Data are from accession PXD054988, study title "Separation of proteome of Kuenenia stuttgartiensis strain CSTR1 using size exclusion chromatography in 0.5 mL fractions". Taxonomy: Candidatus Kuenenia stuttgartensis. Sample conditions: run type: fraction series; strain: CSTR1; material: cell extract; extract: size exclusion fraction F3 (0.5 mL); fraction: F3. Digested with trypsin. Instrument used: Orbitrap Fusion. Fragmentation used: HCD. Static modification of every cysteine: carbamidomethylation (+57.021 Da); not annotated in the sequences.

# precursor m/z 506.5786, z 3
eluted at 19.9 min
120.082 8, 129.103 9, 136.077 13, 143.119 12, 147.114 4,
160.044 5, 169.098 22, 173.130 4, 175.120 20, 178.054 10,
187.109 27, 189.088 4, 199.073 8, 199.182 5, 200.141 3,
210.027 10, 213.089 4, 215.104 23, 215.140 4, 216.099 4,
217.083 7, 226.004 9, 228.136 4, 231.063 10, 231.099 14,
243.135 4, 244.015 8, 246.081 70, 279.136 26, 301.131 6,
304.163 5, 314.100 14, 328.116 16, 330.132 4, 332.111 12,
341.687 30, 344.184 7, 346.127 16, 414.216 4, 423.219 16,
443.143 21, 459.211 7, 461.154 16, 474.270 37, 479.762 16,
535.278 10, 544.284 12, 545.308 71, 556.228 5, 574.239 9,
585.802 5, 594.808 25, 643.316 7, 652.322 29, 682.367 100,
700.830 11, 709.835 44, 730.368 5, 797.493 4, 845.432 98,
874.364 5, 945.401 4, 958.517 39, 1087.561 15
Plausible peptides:
1. VDDTELYHAGIER (0.99)
Mods: none | Formula: C65H100N18O24 | Precursor error: -1.2 ppm | Intensity explained: 75% | Backbone bonds with an ion: 11 of 12 | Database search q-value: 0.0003 | Organism: Kuenenia stuttgartiensis | Observed mass: 1516.714 Da | Order not shown by the fragments: G10-I11
Labelled peaks:
ion	m/z
Imm-Y	136.077
y1	175.120
a2	187.109
int. DT-CO	189.088
int. DT-H2O	199.073
int. TE-H2O	213.089
b2	215.104
int. EL-CO	215.140
int. DT	217.083
int. DD	231.063
int. TE	231.099
int. EL	243.135
int. YH	301.131
y2	304.163
int. DDT-H2O	314.100
int. DTE-H2O	328.116
b3	330.132
int. DDT	332.111
y6²⁺	341.687
int. TEL	344.184
int. DTE	346.127
y7-H2O²⁺	414.216
y7²⁺	423.219
int. DTEL	459.211
int. DDTE	461.154
y4	474.270
y8²⁺	479.762
y9-H2O²⁺	535.278
y9²⁺	544.284
y5	545.308
y10-H2O²⁺	585.802
y10²⁺	594.808
y11-H2O²⁺	643.316
y11²⁺	652.322
y6	682.367
y12-H2O²⁺	700.830
y12²⁺	709.835
y7	845.432
y8	958.517
y9	1087.561